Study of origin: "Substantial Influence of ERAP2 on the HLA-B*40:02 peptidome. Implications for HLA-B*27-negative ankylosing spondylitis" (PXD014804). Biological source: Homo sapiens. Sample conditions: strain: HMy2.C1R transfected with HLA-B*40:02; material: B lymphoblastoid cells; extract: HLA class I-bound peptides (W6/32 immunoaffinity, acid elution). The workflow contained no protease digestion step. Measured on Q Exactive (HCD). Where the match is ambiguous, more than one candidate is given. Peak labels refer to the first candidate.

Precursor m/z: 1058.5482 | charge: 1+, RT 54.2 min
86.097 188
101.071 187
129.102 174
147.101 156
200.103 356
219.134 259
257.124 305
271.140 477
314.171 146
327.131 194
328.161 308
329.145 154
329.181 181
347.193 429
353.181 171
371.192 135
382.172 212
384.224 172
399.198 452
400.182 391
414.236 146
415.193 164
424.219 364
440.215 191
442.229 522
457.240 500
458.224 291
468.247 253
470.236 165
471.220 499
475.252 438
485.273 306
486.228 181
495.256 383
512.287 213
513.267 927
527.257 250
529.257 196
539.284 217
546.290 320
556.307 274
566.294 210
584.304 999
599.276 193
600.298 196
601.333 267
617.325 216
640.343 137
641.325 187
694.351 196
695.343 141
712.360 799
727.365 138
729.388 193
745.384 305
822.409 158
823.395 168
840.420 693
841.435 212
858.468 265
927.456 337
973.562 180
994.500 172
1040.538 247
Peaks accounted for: y2 +SL at 219.13, y3 +Q at 347.19, y4 +Q at 475.25, y5 +A at 546.29, y6 +A at 617.33, y8 +GA at 745.38, y9 +I at 858.47, b3 +AEI at 314.17, b4 +G at 371.19, b5 +A at 442.23, b6 +A at 513.27, b7 +A at 584.30, b8 +Q at 712.36, b9 +Q at 840.42, b10 +S at 927.46, y3-H2O at 329.18, y4-H2O at 457.24, y5-NH3 at 529.26, y6-NH3 at 600.30, y9-NH3 at 841.44, b5-H2O at 424.22, b6-H2O at 495.26, b7-H2O at 566.29, b8-H2O at 694.35, b8-NH3 at 695.34, b9-H2O at 822.41, b9-NH3 at 823.40, a5 at 414.24, a6 at 485.27, a7 at 556.31, p-H2O at 1040.54, int(AQ) at 200.10, int(QQ) at 257.12, int(AAQ) at 271.14, int(AQQ) at 328.16, int(AAQQ) at 399.20, int(AQQS) at 415.19, L/I immonium at 86.10, Q immonium at 101.07
Candidates:
1. AEIGAAAQQSL | very strong
Modified residues: none | Formula: C44H75N13O17 | Theoretical neutral mass: 1057.5404 Da | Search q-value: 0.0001 | Taxon: Homo sapiens | Order not fixed by the main ion series: A1-E2